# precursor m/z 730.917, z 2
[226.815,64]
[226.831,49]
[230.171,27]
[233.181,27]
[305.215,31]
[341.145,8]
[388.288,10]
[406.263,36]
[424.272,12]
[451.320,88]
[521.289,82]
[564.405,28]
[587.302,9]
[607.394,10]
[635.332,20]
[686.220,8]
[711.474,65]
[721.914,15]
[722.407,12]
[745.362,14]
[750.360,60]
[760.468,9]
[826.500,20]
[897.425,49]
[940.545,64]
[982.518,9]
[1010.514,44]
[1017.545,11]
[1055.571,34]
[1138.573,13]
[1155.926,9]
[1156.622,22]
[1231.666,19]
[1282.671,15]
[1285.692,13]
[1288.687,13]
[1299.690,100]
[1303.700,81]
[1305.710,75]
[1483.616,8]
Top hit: [TMTpro]-TN[Deamidated]NDFLK[TMTpro] - 99%
Modified residues: a TMTpro tag on the N-terminus, deamidation on N2 and a TMTpro tag on K7
Formula: C53[13C]14H107N11[15N]4O20
Bond coverage: 6 of 6
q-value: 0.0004
Protein match: Transcription termination factor Rho (rho, Q6MRL2)
Organism: Bdellovibrio bacteriovorus
Observed mass: 1459.819 Da
Order not shown by the fragments: none
Assigned peaks: 305.215 [tag ion] | 406.263 [b1+] | 451.320 [y1+] | 521.289 [b2+] | 564.405 [y2+] | 635.332 [b3+] | 711.474 [y3+] | 721.914 [parent-H2O++] | 722.407 [parent-NH3++] | 750.360 [b4+] | 826.500 [y4+] | 897.425 [b5+] | 940.545 [y5+] | 982.518 [a6+] | 1010.514 [b6+] | 1055.571 [y6+]

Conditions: The peptides result from digestion with trypsin. Source instrument: Orbitrap Fusion Lumos.